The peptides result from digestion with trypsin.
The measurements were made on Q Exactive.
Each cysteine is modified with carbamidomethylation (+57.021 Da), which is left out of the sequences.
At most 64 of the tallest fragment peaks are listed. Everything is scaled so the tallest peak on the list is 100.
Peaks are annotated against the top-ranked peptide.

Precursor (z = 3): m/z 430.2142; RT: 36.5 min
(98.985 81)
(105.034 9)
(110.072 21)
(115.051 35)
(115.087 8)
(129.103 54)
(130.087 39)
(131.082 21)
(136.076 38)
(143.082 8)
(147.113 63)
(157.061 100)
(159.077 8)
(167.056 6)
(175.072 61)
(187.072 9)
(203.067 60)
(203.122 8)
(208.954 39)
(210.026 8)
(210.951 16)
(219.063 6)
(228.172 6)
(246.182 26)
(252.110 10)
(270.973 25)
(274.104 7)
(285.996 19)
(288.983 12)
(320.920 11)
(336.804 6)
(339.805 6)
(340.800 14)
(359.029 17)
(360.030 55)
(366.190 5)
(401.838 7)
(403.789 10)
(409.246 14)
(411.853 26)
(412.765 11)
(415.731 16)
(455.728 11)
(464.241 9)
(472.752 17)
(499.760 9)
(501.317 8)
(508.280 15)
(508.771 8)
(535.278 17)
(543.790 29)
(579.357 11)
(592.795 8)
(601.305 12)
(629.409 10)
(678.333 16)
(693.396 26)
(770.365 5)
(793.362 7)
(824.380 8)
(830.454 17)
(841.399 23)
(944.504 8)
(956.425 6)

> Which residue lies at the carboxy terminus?
K, that is, lysine.

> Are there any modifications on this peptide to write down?
Negative.

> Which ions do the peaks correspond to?
147.113 y1
246.182 y2
409.246 y3
579.357 y5
693.396 y6
830.454 y7
415.731 y7²⁺
944.504 y8
472.752 y8²⁺
543.790 y10²⁺
601.305 y11²⁺
203.067 b2
274.104 b3
129.103 y1-H2O
130.087 y1-NH3
228.172 y2-H2O
464.241 y8-NH3²⁺
499.760 y9-NH3²⁺
535.278 y10-NH3²⁺
592.795 y11-NH3²⁺
175.072 a2
115.087 int(AA-CO)
143.082 int(AA)
159.077 int(DA-CO)
187.072 int(DA)
252.110 int(NH)
110.072 H immonium
136.076 Y immonium

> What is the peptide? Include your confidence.
SDAANHNGLYVK
Probability correct: 0.99

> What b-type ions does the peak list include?
b2 and b3.

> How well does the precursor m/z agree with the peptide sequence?
The m/z calculates to 430.2142, so the error is 0.0 ppm.